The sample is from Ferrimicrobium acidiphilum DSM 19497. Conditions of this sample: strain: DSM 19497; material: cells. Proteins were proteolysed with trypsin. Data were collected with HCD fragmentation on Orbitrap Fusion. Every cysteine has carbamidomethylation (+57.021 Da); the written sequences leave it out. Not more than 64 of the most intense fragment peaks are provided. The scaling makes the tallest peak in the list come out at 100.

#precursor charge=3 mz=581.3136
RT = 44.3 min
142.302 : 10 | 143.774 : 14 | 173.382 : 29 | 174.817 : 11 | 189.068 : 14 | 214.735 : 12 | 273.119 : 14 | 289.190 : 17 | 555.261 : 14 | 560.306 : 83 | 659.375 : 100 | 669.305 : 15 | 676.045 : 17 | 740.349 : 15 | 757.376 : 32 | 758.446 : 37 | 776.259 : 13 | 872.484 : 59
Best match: GMANVVNALNVVGDVAAK (90%)
Calculated monoisotopic mass: 1740.9193 Da
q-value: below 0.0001
Fragment matches: 289.190 = y3 | 560.306 = y6 | 659.375 = y7 | 758.446 = y8 | 872.484 = y9 | 189.068 = b2 | 757.376 = b8 | 555.261 = b6-17 | 669.305 = b7-17 | 740.349 = b8-17